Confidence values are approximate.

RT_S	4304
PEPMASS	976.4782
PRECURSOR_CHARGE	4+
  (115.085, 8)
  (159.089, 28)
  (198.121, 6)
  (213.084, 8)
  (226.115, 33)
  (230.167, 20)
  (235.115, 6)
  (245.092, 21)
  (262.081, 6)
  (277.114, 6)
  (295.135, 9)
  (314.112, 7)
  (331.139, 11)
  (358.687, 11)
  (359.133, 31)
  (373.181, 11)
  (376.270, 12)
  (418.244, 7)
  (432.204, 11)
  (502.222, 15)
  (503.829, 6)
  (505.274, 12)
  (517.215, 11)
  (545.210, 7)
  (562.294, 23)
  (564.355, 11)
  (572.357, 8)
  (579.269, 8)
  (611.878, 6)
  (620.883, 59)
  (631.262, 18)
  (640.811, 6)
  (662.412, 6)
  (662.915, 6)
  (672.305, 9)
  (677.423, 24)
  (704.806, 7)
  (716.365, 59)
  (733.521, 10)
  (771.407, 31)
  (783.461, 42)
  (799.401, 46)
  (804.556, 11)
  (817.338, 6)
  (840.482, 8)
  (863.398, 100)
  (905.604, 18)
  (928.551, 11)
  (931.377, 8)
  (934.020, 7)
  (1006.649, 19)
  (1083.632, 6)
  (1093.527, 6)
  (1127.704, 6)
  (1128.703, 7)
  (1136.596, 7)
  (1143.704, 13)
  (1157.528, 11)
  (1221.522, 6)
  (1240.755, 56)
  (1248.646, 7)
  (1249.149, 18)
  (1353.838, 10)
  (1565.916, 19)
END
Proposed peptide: (+229.16)-STSGPGM(+15.99)PM(+15.99)NWPQFEEWNPDLPHTTAK(+229.16)K(+229.16) [firm, 99%]
Chemical formula: C166[13C]12H267N40[15N]3O51S2
Calculated mass: 3901.9376 Da
Precursor mass error: -13.8 ppm
Explained intensity: 80%
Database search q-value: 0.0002
Neutral mass: 3901.884 Da
Annotation:
* 159.089 = Imm-W
* 198.121 = int(PQ-CO)
* 213.084 = int(PD)
* 226.115 = int(PQ)
* 230.167 = whole tag
* 235.115 = int(PH)
* 245.092 = int(M(+15.99)P)
* 262.081 = int(M(+15.99)N)
* 277.114 = int(FE)
* 359.133 = int(PM(+15.99)N)
* 373.181 = int(PQF)
* 376.270 = y1
* 418.244 = b2
* 502.222 = int(PQFE)
* 503.829 = y5 2+
* 505.274 = b3
* 545.210 = int(PM(+15.99)NW)
* 562.294 = b4
* 572.357 = y6 2+
* 611.878 = y7-H2O 2+
* 620.883 = y7 2+
* 631.262 = int(PQFEE)
* 677.423 = y8 2+
* 716.365 = b6
* 733.521 = y2
* 783.461 = y10 2+
* 799.401 = b7-CH4SO
* 804.556 = y3
* 817.338 = int(PQFEEW)
* 840.482 = y11 2+
* 863.398 = b7
* 905.604 = y4
* 1006.649 = y5
* 1143.704 = y6
* 1157.528 = b10-CH4SO
* 1221.522 = b10
* 1240.755 = y7
* 1248.646 = y17 2+
* 1249.149 = y17 2+ isotope
* 1353.838 = y8
* 1565.916 = y10

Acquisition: This one is from Mus musculus. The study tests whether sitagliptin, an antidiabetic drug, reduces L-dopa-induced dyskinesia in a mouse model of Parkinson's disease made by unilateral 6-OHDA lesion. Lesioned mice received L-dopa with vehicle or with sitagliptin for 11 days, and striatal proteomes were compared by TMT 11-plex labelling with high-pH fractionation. Sample details: run type: fraction series; material: striatum; mixed conditions: vehicle + L-dopa and sitagliptin + L-dopa; fraction: fraction 05. The protease here was trypsin. Fragment spectra were generated by HCD and measured on Orbitrap Exploris 240.